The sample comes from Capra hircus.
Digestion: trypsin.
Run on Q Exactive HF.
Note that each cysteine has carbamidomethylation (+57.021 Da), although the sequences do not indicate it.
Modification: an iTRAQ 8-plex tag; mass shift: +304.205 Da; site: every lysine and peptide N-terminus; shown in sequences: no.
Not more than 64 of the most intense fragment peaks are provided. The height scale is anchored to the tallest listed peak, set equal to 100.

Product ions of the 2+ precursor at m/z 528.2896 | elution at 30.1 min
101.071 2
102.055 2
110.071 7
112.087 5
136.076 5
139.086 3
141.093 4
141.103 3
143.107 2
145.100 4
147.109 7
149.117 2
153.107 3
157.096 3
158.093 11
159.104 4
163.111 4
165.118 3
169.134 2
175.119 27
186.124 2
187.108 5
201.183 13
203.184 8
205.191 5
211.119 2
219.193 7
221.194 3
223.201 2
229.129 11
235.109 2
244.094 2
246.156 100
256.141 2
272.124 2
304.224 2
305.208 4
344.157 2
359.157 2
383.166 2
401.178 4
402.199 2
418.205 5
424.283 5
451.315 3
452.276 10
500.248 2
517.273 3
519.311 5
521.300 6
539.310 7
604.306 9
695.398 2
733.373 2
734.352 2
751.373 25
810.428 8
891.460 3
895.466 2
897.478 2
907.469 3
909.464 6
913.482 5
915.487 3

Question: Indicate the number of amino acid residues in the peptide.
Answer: Residue count: 7.

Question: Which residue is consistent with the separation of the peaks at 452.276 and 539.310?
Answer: They sit 87.034 apart, and that matches serine (S) (residue mass 87.032).

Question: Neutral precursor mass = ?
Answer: 1054.565 Da, obtained as 2 × (m/z − 1.00728).

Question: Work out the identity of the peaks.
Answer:
175.119,y1
246.156,y2
418.205,y4
517.273,y5
604.306,y6
452.276,b1
539.310,b2
695.398,b4
810.428,b5
158.093,y1-17
229.129,y2-17
344.157,y3-17
401.178,y4-17
500.248,y5-17
521.300,b2-18
424.283,a1
157.096,internal VG
187.108,internal SV
244.094,internal GDA
272.124,internal VGD
359.157,internal SVGD
112.087,immonium R-17

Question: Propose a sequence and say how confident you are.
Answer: FSVGDAR
Posterior probability: 99%
Next best: nothing close

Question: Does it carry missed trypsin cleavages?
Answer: None were missed.